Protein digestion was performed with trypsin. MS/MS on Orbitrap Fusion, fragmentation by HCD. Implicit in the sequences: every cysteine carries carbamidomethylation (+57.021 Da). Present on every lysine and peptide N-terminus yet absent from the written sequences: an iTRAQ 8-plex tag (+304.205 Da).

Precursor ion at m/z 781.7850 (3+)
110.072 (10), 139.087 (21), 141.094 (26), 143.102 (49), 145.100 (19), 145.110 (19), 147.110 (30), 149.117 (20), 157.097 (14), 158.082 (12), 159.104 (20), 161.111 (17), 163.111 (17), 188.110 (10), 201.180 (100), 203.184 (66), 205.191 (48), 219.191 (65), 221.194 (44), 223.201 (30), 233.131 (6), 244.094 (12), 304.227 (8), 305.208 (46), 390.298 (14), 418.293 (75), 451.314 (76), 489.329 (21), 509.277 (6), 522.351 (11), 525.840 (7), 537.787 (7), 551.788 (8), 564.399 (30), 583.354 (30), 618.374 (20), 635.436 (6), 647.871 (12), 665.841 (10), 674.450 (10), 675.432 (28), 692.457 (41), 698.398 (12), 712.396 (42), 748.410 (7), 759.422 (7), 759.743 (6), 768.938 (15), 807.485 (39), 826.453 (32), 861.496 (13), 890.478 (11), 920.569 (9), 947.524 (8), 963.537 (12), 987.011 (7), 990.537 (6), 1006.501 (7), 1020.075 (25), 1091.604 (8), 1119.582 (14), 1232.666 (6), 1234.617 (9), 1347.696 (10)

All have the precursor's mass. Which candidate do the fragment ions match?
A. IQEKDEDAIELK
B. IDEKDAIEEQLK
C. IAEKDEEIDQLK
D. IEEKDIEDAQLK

C: IAEKDEEIDQLK. The number of matched b and y ions is 5 for A, 7 for B, 16 for C and 7 for D.

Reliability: near certain, 99%
Marked peaks: y1 (451.31), y2 (564.40), y3 (692.46), y4 (807.49), y5 (920.57), y11++ (963.54), b1 (418.29), b2 (489.33), b3 (618.37), b4++ (525.84), b5++ (583.35), b6++ (647.87), b7++ (712.40), b8++ (768.94), b9++ (826.45), b10++ (890.48), y3-H2O (674.45), y3-NH3 (675.43), a1 (390.30), internal AEKD (748.41)